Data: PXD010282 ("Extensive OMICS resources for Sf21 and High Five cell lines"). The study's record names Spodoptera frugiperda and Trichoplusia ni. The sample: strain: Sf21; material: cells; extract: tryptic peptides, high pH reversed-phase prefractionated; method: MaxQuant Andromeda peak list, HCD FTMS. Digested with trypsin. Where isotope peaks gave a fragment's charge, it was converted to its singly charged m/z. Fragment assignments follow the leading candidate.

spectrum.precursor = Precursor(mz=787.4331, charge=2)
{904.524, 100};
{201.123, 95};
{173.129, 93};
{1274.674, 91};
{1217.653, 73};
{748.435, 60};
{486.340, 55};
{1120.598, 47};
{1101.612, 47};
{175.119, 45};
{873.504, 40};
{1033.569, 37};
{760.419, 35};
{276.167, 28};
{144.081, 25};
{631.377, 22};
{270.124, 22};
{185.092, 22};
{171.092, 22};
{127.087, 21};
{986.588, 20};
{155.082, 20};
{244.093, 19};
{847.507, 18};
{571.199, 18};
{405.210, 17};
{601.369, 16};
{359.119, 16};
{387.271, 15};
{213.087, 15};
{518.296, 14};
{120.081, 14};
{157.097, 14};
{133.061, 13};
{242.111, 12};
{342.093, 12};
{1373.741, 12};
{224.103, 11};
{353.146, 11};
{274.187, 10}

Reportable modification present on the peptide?
Nope.

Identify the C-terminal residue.
R, that is, arginine.

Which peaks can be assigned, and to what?
  120.081 immonium F
  127.087 GP-CO internal
  155.082 GP internal
  157.097 VG internal
  173.129 a2
  175.119 y1
  185.092 PS internal
  201.123 b2
  274.187 y2
  387.271 y3
  486.340 y4
  601.369 y5
  748.435 y6
  847.507 y7
  904.524 y8
  1033.569 y9
  1120.598 y10
  1217.653 y11
  1274.674 y12
  1373.741 y13

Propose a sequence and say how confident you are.
* SLVGPSEGVFDVLVR [firm, 99%]

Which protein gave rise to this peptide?
Nucleoporin NUP188 (LOC118272324, A0A9R0EM54, Spodoptera frugiperda), residues 581 to 595 (not unique: other genes encoding it, 1).

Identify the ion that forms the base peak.
At m/z 904.524 the ion is y8, which denotes the last 8 residues (GVFDVLVR), charge 1+.

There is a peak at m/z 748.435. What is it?
mz=748.435; ion=y6; description=the last 6 residues (FDVLVR), charge 1+

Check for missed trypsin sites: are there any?
Missed cleavages: none.